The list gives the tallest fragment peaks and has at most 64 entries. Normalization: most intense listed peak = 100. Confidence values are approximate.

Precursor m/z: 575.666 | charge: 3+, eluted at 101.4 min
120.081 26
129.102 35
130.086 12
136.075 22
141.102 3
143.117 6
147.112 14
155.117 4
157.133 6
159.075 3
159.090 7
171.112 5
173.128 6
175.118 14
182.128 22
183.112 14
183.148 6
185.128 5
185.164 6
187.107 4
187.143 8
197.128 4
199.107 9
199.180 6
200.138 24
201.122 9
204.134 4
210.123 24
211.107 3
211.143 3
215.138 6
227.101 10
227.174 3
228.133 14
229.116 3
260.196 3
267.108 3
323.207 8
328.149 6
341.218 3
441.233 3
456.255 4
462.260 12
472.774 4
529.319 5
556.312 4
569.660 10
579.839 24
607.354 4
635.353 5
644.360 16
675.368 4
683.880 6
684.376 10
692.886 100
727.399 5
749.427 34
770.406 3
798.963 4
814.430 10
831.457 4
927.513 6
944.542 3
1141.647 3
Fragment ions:
159.090,W immonium
173.128,internal LS-CO
175.118,y1
183.112,internal LS-H2O
183.148,internal IP-CO
187.143,internal TL-CO
197.128,internal TL-H2O
199.107,internal PE-CO
199.180,internal LL-CO
200.138,a2
201.122,internal LS
210.123,b2-H2O
211.107,b2-NH3
211.143,internal IP
215.138,internal TL
227.101,internal PE
227.174,internal LL
228.133,b2
323.207,b3-H2O
328.149,internal PET
341.218,b3
441.233,internal IPET
462.260,y11+++
472.774,y7++
529.319,y8++
569.660,p-H2O+++
579.839,y9++
635.353,y10-H2O++
644.360,y10++
683.880,y11-H2O++
684.376,y11-NH3++
692.886,y11++
727.399,y5-NH3
749.427,y12++
798.963,y13++
814.430,y6-NH3
831.457,y6
927.513,y7-NH3
944.542,y7
1141.647,y9-NH3
Ranked matches: {"QVIPETLLSWQRVR": 0.99}
Neutral mass: 1723.976 Da

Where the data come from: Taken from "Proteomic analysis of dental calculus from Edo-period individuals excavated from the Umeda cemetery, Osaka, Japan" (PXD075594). Sample conditions: organism: Homo sapiens; material: dental calculus (archaeological). Proteolysis: trypsin. Acquired on Q Exactive Plus with HCD.